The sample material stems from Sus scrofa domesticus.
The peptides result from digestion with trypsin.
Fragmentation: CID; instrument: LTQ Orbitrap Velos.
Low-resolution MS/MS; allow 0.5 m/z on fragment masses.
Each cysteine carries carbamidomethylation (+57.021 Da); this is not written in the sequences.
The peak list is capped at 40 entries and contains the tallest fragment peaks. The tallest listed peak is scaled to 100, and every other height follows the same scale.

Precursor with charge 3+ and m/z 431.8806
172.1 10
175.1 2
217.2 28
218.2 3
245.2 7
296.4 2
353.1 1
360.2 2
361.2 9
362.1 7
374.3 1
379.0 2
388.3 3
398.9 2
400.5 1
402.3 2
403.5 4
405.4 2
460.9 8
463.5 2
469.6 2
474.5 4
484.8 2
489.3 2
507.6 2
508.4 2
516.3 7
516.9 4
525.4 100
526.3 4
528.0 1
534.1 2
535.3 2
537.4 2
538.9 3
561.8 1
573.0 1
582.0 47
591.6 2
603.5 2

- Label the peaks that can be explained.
  463.5 y3, 403.5 y7^2, 460.9 y8^2, 525.4 y9^2, 582.0 y10^2, 245.2 b2, 217.2 a2

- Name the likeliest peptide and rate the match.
  MIEDTLGACKR (confidence 99%)

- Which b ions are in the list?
  b2.

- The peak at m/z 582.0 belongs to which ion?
  The m/z 582.0 peak is y10^2, meaning the last 10 residues (IEDTLGACKR), charge 2+.